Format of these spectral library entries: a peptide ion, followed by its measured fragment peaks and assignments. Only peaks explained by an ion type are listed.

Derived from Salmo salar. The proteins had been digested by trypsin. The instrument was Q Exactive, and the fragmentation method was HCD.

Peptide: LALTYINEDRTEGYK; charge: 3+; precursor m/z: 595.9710
129.102 57.96 y1-H2O | 130.086 34.20 y1-NH3 | 136.076 82.32 imm Y | 147.113 52.49 y1 | 157.133 100.00 a2 | 185.128 88.72 b2 |
187.144 17.55 int. LT-CO | 197.128 13.96 int. LT-H2O | 215.139 14.37 int. LT | 237.123 44.75 int. TY-CO | 265.117 21.41 int. TY | 286.176 11.49 int. ALT |
310.176 12.29 y2 | 367.198 19.82 y3 | 556.252 11.88 y9++ | 612.798 26.29 y10++ | 694.324 51.95 y11++ | 744.853 42.50 y12++ |
753.386 10.79 y6 | 792.393 10.95 y13-H2O++ | 801.395 32.30 y13++ | 836.909 16.13 y14++ | 997.448 9.11 y8 | 1111.503 27.91 y9 |
1224.570 12.95 y10
Confidence: secure, 99%

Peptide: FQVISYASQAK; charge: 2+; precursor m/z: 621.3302
101.072 2.78 imm Q | 120.081 100.00 imm F | 129.102 8.34 y1-H2O | 130.086 4.83 y1-NH3 | 136.075 7.15 imm Y | 147.113 5.02 y1 |
185.165 4.29 int. VI-CO | 200.102 1.69 int. QA | 200.140 4.25 y2-H2O | 201.124 2.57 y2-NH3 | 213.160 2.35 int. VI | 216.097 2.09 int. SQ |
218.150 8.23 y2 | 223.108 2.29 int. SY-CO | 228.134 3.38 int. QV | 248.139 2.88 a2 | 251.102 3.70 int. SY | 259.108 23.36 b2-NH3 |
276.134 95.65 b2 | 287.135 3.16 int. ASQ | 322.139 3.56 int. SYA | 328.198 3.04 y3-H2O | 329.182 4.18 y3-NH3 | 346.208 4.97 y3 |
358.173 2.37 b3-NH3 | 375.203 18.43 b3 | 433.240 14.48 y4 | 435.223 2.13 int. ISYA | 504.279 9.44 y5 | 538.787 3.32 y10-H2O++ |
667.339 7.01 y6 | 736.358 2.13 y7-H2O | 754.373 25.54 y7 | 867.458 22.75 y8 | 966.527 23.32 y9
Confidence: secure, 99%

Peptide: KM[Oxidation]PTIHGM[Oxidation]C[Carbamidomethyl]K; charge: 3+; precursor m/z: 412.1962
110.072 100.00 imm H | 129.102 94.43 y1-H2O | 130.086 25.71 y1-NH3 | 133.043 9.38 imm C(cam) | 147.113 41.55 y1 | 212.139 29.74 b2-CH4SO |
259.110 8.86 b2-NH3 | 292.633 29.10 y5-CH4SO++ | 307.144 18.91 y2 | 324.633 34.16 y5++ | 390.863 21.91 precursor-CH4SO+++ | 406.519 9.27 precursor-NH3+++ |
447.201 37.33 y4-CH4SO | 448.226 32.59 y8-CH4SO++ | 480.224 29.83 y8++ | 511.197 35.42 y4 | 584.258 18.59 y5-CH4SO | 648.256 10.59 y5 |
697.345 9.67 y6-CH4SO
Confidence: secure, 99%